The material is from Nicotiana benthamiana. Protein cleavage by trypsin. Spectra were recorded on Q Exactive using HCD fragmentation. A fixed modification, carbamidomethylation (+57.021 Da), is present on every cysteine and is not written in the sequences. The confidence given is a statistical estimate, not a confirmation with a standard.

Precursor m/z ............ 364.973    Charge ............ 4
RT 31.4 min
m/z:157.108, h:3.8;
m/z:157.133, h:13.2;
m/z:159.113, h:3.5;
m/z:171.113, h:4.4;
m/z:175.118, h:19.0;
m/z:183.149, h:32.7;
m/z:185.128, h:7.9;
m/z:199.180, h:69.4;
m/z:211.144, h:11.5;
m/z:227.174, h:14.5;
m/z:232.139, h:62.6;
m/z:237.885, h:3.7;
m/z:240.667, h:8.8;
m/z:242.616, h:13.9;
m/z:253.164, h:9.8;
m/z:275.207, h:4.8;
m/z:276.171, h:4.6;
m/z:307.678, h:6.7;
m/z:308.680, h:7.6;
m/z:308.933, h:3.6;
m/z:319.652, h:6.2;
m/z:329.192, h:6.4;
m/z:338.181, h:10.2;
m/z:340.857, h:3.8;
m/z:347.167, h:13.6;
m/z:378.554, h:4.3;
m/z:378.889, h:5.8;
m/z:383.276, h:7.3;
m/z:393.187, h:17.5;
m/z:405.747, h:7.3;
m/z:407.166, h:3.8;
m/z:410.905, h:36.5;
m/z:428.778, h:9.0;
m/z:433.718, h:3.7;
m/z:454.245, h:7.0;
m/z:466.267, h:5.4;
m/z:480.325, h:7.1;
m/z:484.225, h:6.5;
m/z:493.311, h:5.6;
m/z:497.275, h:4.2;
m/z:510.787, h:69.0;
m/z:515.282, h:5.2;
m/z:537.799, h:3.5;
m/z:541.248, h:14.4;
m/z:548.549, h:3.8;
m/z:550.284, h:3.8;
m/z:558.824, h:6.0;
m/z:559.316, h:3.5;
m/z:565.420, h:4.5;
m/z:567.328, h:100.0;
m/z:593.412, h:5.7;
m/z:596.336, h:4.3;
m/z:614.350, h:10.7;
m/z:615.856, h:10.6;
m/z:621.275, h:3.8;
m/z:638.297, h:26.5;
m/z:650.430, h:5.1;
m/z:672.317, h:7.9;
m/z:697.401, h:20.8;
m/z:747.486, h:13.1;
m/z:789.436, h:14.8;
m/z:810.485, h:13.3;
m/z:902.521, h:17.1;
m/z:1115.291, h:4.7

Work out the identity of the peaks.
175.118 y1 +R
232.139 y2 +G
347.167 y3 +D
484.225 y4 +H
242.616 y4^2
541.248 y5 +G
638.297 y6 +P
319.652 y6^2
454.245 y8^2 +RI
510.787 y9^2 +L
340.857 y9^3
567.328 y10^2 +L
378.554 y10^3
615.856 y11^2 +P
410.905 y11^3
227.174 b2 +LL
157.108 y1-H2O
621.275 y6-NH3
199.180 a2
183.149 internal LP-CO
211.144 internal LP
383.276 internal LLR
407.166 internal PGHD
480.325 internal PLLR
593.412 internal PLLRI
378.889 y10^3 13C

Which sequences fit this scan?
LLPLLRIPGHDGR
Confidence in the match: very strong